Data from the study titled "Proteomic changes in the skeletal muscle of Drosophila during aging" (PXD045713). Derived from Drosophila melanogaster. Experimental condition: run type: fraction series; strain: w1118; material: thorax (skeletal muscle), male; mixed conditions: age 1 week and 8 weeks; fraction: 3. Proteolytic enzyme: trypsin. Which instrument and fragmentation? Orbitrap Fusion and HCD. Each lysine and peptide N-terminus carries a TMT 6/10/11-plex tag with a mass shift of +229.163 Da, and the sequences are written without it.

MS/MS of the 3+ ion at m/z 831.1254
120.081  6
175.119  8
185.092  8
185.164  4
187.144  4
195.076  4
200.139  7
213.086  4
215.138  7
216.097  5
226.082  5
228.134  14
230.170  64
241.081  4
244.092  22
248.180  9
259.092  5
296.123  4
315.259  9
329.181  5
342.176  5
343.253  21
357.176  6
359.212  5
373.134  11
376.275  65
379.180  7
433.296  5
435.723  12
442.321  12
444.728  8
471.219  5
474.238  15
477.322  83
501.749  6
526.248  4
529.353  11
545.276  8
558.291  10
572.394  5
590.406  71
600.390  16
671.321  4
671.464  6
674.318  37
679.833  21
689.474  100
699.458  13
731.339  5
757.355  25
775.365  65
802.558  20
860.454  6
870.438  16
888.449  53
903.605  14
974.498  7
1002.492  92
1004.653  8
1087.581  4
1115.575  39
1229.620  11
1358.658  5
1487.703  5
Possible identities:
- EDAETININEETTIVITK (confidence 99%)
PTMs: only the fixed ones | Molecular formula: C102[13C]8H185N23[15N]2O39 | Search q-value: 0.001 | Stretches of unproven order: none
Peak identities: y1 = 376.275 | y2 = 477.322 | y3 = 590.406 | y4 = 689.474 | y5 = 802.558 | y6 = 903.605 | y7 = 1004.653 | b1 = 359.212 | b2 = 474.238 | b3 = 545.276 | b4 = 674.318 | b5 = 775.365 | b6 = 888.449 | b7 = 1002.492 | b8 = 1115.575 | b9 = 1229.620 | b10 = 1358.658 | b11 = 1487.703 | y3-H2O = 572.394 | y4-H2O = 671.464 | b5-H2O = 757.355 | b6-H2O = 870.438 | a6 = 860.454 | a7 = 974.498 | a8 = 1087.581 | internal-TI-CO = 187.144 | internal-IN-CO = 200.139 | internal-TI = 215.138 | internal-NE-CO = 216.097 | internal-NE-H2O = 226.082 | internal-IN = 228.134 | internal-EE-H2O = 241.081 | internal-NE = 244.092 | internal-EE = 259.092 | internal-TIN = 329.181 | internal-NIN = 342.176 | internal-INE = 357.176 | internal-NEE = 373.134 | internal-NINE = 471.219 | cleaved tag = 230.170